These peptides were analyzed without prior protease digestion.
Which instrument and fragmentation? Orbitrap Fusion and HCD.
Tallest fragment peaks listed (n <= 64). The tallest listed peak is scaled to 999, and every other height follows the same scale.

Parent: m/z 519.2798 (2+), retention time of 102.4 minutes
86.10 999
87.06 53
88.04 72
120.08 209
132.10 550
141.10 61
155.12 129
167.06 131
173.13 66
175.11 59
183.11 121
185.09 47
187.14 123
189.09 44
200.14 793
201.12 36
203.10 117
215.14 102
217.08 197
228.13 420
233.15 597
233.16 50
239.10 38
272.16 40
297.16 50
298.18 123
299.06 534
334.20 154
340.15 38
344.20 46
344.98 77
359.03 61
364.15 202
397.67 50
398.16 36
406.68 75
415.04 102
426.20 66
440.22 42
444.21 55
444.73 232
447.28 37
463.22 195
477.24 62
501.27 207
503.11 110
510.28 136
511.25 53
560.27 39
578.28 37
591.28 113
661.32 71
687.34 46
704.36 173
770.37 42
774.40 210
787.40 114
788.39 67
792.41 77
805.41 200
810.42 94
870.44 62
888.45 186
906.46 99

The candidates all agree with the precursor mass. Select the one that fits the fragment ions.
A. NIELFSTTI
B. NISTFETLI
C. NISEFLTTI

C.

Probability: 99%
Fragment ions: 86.10 is imm. L/I, 87.06 is a1, 120.08 is imm. F, 132.10 is y1, 173.13 is IS-CO internal, 175.11 is TT-CO internal, 183.11 is IS-H2O internal, 185.09 is TT-H2O internal, 189.09 is SE-CO internal, 200.14 is a2, 201.12 is IS internal, 203.10 is TT internal, 215.14 is y2-H2O, 217.08 is SE internal, 228.13 is b2, 233.15 is y2, 297.16 is b3-H2O, 334.20 is y3, 364.15 is SEF internal, 426.20 is b4-H2O, 444.21 is b4, 447.28 is y4, 477.24 is ISEF internal, 510.28 is precursor-H2O++, 591.28 is b5, 687.34 is b6-NH3, 704.36 is b6, 787.40 is b7-H2O, 788.39 is b7-NH3, 792.41 is y7-H2O, 805.41 is b7, 810.42 is y7, 888.45 is b8-H2O, 906.46 is b8